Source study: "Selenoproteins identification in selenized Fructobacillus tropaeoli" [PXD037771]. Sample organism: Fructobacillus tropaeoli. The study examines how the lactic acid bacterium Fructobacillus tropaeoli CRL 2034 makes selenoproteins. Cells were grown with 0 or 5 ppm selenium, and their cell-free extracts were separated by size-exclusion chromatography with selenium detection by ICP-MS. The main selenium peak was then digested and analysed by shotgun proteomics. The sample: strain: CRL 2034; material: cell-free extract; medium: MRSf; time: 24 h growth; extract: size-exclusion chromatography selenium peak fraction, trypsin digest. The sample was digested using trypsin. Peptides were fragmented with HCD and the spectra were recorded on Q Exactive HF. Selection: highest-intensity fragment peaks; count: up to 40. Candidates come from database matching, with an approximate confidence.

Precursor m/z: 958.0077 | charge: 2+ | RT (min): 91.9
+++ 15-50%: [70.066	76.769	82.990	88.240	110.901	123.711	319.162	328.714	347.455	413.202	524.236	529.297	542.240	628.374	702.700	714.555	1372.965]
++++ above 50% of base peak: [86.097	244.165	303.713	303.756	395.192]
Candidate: [Gln->pyro-Glu]-QSLTEVALDYLAVGLDPK - strong, 90%
Calculated mass: 1913.9986 Da; Precursor error: +1.2 ppm; Cleavages seen: 4 of 17; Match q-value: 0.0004; Observed mass: 1914.001 Da; Order taken from the database: Q1-T4, V6-V13, G14-D16, P17-K18
Fragment annotation: 244.17: y2, 395.19: b4-H2O, 86.10: immonium L/I, 529.30: y5, 413.20: b4, 524.24: b5-H2O, 70.07: immonium P, 542.24: b5